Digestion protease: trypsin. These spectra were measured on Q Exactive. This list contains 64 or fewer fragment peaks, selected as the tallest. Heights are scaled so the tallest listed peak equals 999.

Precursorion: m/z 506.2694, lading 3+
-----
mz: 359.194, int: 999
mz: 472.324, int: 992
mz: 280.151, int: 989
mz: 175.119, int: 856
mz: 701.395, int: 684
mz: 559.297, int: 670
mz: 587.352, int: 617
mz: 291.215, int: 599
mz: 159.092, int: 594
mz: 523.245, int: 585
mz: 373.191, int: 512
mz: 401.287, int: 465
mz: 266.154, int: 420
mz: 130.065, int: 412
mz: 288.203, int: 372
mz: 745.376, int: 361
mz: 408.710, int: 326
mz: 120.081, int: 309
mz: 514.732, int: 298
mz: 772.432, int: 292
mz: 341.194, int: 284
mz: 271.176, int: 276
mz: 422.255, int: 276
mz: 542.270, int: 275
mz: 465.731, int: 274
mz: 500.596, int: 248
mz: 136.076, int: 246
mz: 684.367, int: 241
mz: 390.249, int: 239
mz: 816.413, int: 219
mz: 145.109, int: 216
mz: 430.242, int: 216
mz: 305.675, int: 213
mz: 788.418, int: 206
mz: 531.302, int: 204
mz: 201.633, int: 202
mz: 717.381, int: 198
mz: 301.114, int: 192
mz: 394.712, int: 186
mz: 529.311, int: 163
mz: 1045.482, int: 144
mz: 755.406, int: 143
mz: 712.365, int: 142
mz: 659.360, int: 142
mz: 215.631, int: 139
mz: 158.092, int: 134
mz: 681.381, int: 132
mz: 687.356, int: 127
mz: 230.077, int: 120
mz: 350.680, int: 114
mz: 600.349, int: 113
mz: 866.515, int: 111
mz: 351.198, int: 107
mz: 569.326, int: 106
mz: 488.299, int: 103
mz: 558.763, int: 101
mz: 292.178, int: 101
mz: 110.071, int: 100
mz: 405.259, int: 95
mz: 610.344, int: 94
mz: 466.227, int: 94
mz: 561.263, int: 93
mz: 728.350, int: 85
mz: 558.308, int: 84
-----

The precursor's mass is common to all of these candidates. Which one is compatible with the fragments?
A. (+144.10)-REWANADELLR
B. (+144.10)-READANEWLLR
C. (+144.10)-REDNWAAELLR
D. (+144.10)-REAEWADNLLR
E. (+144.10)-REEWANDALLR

E ((+144.10)-REEWANDALLR). How many b and y ions does each candidate match? 6 for A, 7 for B, 5 for C, 9 for D and 19 for E.

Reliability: 99%
Ions assigned: 145.109 (tag ion) | 158.092 (y_1-NH3) | 159.092 (imm W) | 175.119 (y_1) | 215.631 (b_2++) | 230.077 (internal ND) | 271.176 (y_2-NH3) | 280.151 (b_3++) | 288.203 (y_2) | 301.114 (internal AND) | 351.198 (y_6++) | 373.191 (b_4++) | 401.287 (y_3) | 408.710 (b_5++) | 465.731 (b_6++) | 472.324 (y_4) | 500.596 (prec-NH3+++) | 514.732 (b_7-NH3++) | 523.245 (b_7++) | 531.302 (a_3) | 542.270 (b_3-NH3) | 558.763 (b_8++) | 559.297 (b_3) | 587.352 (y_5) | 684.367 (y_6-NH3) | 701.395 (y_6) | 717.381 (a_4) | 728.350 (b_4-NH3) | 745.376 (b_4) | 755.406 (y_7-NH3) | 772.432 (y_7) | 788.418 (a_5) | 816.413 (b_5) | 1045.482 (b_7)